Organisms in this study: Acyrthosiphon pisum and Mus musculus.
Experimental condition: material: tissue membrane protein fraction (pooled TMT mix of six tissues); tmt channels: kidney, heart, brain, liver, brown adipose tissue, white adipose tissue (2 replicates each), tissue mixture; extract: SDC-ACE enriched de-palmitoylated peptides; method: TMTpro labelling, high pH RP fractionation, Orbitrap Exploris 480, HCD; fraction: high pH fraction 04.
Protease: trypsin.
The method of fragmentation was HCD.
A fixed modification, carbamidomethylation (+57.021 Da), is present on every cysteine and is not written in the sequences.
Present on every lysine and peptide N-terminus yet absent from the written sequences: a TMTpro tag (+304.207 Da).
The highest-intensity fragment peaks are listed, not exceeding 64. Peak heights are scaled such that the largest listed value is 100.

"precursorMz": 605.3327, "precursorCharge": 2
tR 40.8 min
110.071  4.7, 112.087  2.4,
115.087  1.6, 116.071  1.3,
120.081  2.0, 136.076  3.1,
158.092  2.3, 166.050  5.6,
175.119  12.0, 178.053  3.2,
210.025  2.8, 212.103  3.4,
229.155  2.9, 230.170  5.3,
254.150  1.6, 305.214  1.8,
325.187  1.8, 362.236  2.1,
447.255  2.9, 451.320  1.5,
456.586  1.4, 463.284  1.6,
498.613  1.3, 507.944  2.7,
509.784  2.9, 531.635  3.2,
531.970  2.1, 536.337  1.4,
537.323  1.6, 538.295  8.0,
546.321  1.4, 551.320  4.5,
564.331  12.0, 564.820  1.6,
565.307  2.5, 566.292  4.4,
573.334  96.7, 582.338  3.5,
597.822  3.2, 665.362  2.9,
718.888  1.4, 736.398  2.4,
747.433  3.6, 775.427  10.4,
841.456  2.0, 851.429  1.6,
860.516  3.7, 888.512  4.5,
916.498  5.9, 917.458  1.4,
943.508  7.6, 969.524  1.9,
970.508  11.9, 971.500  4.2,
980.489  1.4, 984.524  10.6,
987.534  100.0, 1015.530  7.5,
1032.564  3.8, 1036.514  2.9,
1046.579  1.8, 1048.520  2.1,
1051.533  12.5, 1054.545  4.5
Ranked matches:
1. GTTPNLM(ox)R: 90%
Mods: oxidation on M7
Chemical formula: C44[13C]7H89N13[15N]2O16S
Calculated monoisotopic mass: 1208.6508 Da
Mass error: +0.0 ppm
Cleavages seen: 6 of 7
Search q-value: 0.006
Precursor neutral mass: 1208.651 Da
Labelled peaks:
112.087 imm(R-NH3)
158.092 y1-NH3
175.119 y1
305.214 intact tag
362.236 b1
463.284 b2
536.337 a3
546.321 b3-H2O
564.331 b3
573.334 parent-CH4SO²⁺
582.338 y5-CH4SO
747.433 a5
775.427 b5
860.516 a6
888.512 b6